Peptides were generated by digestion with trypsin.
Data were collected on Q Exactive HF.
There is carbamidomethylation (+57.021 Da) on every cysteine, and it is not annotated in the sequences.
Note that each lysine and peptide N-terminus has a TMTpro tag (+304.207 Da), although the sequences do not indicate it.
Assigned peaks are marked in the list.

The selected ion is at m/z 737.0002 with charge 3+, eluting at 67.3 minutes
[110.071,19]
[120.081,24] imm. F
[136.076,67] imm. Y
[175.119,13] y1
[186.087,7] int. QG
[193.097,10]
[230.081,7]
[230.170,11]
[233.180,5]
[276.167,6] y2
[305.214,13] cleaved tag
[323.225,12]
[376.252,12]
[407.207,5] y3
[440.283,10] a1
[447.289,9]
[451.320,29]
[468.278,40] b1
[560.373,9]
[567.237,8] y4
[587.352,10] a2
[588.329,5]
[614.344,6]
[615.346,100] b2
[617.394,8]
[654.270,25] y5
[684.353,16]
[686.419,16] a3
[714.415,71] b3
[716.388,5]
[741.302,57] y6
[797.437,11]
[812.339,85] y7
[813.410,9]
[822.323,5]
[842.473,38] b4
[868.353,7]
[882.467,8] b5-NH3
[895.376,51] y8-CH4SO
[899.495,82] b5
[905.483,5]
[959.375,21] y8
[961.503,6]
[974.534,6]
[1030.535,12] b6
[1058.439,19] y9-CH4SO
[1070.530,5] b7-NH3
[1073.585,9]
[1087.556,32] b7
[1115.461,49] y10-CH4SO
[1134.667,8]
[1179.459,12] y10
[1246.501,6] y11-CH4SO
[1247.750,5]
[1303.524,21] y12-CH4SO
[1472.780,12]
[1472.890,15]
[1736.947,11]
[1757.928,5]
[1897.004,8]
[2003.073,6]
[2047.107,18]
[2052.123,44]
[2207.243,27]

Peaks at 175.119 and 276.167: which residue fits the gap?
Observed difference: 101.048. Matching residue: threonine (T). Residue mass: 101.048.

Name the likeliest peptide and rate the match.
YFVQGMGYM[+15.9949]ASSCMTR 99%

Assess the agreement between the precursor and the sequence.
Error in ppm: -0.4 (calculated m/z 737.0005).